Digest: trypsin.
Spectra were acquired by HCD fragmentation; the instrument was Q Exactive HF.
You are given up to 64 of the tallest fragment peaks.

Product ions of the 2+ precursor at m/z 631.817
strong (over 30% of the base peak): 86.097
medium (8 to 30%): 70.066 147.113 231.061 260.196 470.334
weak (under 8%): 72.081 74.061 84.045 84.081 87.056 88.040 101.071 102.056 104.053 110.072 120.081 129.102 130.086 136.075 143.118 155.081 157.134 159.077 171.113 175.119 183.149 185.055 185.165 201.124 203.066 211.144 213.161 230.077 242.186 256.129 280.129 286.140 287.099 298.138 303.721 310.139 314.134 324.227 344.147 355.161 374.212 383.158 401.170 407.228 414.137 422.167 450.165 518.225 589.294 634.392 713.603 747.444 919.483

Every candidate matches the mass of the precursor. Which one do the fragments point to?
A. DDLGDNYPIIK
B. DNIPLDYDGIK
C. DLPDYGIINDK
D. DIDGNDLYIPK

The answer is A. Per candidate, the matched b and y ions number 8 for A, 3 for B, 1 for C and 4 for D.

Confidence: 0.99
Peak assignments: 70.066 immonium P | 84.081 immonium K-NH3 | 86.097 immonium L/I | 87.056 immonium N | 88.040 a1+ | 129.102 y1-H2O+ | 130.086 y1-NH3+ | 136.075 immonium Y | 143.118 int LG-CO | 147.113 y1+ | 171.113 int LG | 183.149 int PI-CO | 203.066 a2+ | 211.144 int PI | 230.077 int DN | 231.061 b2+ | 242.186 y2-H2O+ | 260.196 y2+ | 286.140 int DLG | 287.099 int GDN | 324.227 int PII | 344.147 b3+ | 383.158 b4-H2O+ | 401.170 b4+ | 450.165 int GDNY | 470.334 y4+ | 747.444 y6+ | 919.483 y8+